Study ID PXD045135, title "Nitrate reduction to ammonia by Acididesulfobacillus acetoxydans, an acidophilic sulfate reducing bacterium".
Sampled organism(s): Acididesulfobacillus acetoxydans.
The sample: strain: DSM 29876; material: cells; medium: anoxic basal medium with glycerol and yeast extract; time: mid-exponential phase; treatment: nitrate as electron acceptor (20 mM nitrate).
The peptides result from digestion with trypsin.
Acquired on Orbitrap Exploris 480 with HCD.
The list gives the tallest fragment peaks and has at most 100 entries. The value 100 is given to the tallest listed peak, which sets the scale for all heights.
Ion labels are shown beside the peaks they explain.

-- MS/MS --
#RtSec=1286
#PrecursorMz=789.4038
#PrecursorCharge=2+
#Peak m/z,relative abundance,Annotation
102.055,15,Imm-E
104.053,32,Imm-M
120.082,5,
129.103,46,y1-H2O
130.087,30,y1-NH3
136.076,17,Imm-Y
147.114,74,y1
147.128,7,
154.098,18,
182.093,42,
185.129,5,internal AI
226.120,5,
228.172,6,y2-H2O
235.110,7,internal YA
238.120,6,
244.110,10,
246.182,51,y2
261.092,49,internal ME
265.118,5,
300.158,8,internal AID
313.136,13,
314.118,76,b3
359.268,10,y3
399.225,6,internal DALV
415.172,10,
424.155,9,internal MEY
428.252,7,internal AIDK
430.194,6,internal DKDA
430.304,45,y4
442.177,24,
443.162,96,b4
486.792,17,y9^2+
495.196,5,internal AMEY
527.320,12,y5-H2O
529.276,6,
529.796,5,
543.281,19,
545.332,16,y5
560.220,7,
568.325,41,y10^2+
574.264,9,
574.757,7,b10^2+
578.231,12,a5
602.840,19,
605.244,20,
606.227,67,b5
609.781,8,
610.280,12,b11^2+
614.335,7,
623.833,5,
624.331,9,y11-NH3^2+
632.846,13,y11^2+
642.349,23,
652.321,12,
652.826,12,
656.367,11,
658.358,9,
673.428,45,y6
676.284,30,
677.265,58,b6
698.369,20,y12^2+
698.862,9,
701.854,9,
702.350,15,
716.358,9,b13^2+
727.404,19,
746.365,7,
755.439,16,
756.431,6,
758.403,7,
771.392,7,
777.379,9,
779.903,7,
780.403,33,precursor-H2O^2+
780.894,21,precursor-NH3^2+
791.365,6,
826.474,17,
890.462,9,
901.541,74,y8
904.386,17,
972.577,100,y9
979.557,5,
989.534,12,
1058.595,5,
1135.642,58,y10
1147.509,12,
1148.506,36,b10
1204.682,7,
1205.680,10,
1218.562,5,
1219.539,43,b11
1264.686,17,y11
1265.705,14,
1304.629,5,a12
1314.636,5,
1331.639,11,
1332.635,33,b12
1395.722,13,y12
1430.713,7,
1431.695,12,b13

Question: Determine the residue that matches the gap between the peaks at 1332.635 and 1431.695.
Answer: The spacing comes out at 99.060. That corresponds to valine (V), residue mass 99.068.

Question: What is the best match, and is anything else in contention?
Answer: [-17.0265]-QAMEYAIDKDALVK
Match probability: 99%

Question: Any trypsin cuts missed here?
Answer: The peptide has 1, after K9.

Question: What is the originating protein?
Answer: Heme-binding protein A (DEACI_2838, A0A8S0Y3K4), residues 334 to 347.

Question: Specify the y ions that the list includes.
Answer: y1, y2, y3, y4, y5, y6, y8, y9, y10, y11 and y12.

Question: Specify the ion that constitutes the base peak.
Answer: What appears at m/z 972.577 is y9, namely the last 9 residues (AIDKDALVK), charge 1+.